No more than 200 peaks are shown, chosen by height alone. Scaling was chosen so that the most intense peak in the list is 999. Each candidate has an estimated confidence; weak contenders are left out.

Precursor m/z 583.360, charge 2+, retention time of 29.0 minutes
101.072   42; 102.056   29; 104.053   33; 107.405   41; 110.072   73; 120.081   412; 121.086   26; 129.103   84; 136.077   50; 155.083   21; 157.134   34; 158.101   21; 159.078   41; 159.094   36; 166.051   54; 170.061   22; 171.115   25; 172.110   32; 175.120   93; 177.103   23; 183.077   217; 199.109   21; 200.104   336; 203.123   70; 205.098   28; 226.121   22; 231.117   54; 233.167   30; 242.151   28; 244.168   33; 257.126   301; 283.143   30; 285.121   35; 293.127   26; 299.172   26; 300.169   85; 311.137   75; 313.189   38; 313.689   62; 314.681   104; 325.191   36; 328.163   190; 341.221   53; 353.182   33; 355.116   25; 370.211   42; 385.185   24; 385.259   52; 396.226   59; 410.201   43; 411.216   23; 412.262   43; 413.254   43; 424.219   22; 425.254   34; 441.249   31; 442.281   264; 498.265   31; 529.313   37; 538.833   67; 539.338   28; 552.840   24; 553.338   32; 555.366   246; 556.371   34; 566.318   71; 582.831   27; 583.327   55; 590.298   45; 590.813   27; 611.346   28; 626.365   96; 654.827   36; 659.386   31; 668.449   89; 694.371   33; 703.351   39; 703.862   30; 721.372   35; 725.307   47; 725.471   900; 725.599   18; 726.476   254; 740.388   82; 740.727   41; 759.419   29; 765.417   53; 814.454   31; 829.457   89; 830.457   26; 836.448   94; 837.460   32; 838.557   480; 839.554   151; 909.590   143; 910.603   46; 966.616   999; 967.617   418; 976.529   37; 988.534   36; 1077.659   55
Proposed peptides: {"AQGAIGLIGPLR": 0.99}
PTMs: none | Explained intensity: 64% | Bonds covered: 9 of 11 | From protein: Heat-inducible transcription repressor HrcA (hrcA, A0A4P6HJ00) | Residues: 309-320
Marked peaks: 175.120 y1; 385.259 y3; 442.281 y4; 555.366 y5; 668.449 y6; 725.471 y7; 838.557 y8; 909.590 y9; 966.616 y10; 200.104 b2; 257.126 b3; 328.163 b4; 441.249 b5; 498.265 b6; 425.254 y4-NH3; 183.077 b2-NH3; 311.137 b4-NH3; 424.219 b5-NH3; 172.110 a2; 300.169 a4; 413.254 a5; 155.083 int(GP); 171.115 int(IG); 242.151 int(GAI); 299.172 int(GAIG); 341.221 int(GLIG); 370.211 int(QGAI); 101.072 immonium Q; 556.371 y5 13C; 726.476 y7 13C; 839.554 y8 13C; 967.617 y10 13C

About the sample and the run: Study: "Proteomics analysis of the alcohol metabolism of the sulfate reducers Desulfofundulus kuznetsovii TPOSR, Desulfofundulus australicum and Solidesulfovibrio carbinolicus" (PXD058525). Digestion enzyme: trypsin. Precursors were fragmented using HCD; instrument: Orbitrap Exploris 480.